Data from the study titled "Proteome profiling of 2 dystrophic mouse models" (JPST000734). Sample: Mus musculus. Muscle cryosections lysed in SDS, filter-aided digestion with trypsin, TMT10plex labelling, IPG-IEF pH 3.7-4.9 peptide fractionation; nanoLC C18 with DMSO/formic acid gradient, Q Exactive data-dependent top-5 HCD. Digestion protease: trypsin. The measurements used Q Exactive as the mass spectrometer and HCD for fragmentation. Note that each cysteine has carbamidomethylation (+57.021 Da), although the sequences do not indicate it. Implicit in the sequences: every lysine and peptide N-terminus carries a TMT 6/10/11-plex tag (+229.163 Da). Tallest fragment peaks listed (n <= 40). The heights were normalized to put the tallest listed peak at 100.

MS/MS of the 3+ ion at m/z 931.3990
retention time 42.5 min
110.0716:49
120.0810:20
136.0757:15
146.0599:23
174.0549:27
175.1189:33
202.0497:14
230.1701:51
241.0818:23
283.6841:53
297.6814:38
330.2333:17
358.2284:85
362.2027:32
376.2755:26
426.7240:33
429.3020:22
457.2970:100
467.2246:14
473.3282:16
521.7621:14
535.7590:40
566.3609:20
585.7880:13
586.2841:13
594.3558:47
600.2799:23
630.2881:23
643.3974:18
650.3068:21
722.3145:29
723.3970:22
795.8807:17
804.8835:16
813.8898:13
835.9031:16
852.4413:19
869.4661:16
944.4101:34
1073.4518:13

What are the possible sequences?
QVHEEW[Dioxidation]EEDFEEGQEYYER
Certainty: 0.90

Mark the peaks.
175.1189 [y1 +R], 467.2246 [y3 +YE], 630.2881 [y4 +Y], 944.4101 [y7 +GQE], 1073.4518 [y8 +E], 358.2284 [b1 +Q], 457.2970 [b2 +V], 594.3558 [b3 +H], 297.6814 [b3^2], 723.3970 [b4 +E], 362.2027 [b4^2], 852.4413 [b5 +E], 426.7240 [b5^2], 535.7590 [b6^2 +W[Dioxidation]], 600.2799 [b7^2 +E], 722.3145 [b9^2 +ED], 330.2333 [a1], 429.3020 [a2], 566.3609 [a3], 110.0716 [immonium H], 120.0810 [immonium F], 136.0757 [immonium Y], 230.1701 [intact tag]

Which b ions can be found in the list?
b1, b2, b3, b4, b5, b6, b7 and b9.

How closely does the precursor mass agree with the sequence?
m/z calculated: 931.3981. Resulting error: +1.0 ppm.

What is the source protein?
Titin (Ttn, A2ASS6), residues 9998 to 10016.

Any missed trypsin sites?
None present.